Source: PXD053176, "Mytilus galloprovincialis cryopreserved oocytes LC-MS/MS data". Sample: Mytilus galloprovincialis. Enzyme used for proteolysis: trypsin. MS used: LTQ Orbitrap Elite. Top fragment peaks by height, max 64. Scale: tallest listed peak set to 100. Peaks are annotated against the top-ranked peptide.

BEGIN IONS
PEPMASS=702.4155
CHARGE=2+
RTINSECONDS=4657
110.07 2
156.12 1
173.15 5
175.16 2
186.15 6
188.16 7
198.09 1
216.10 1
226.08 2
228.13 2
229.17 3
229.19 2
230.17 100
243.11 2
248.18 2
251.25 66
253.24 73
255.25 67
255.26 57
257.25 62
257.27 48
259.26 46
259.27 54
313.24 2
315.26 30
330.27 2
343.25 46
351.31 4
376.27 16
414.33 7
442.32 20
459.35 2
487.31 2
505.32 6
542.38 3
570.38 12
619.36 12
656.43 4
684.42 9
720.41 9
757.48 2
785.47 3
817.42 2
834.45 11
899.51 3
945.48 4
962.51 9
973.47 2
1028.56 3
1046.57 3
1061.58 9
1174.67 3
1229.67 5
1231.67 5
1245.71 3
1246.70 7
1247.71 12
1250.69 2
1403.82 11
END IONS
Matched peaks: 376.27 y1 +K(tmt); 505.32 y2 +E; 619.36 y3 +N; 720.41 y4 +T; 834.45 y5 +N; 962.51 y6 +Q; 1061.58 y7 +V; 343.25 b1 +(tmt)-L; 442.32 b2 +V; 570.38 b3 +Q; 684.42 b4 +N; 785.47 b5 +T; 899.51 b6 +N; 1028.56 b7 +E; 487.31 y2-H2O; 817.42 y5-NH3; 945.48 y6-NH3; 315.26 a1; 414.33 a2; 542.38 a3; 656.43 a4; 757.48 a5; 1403.82 prec; 230.17 tag ion
Peptide: (tmt)-LVQNTNEK(tmt) [near certain, 99%]
Modifications: a TMT 6/10/11-plex tag on the N-terminus and a TMT 6/10/11-plex tag on K8
Calculated monoisotopic mass: 1402.8186 Da
Explained intensity: 37%
Bond coverage: 7 of 7
Neutral mass: 1402.816 Da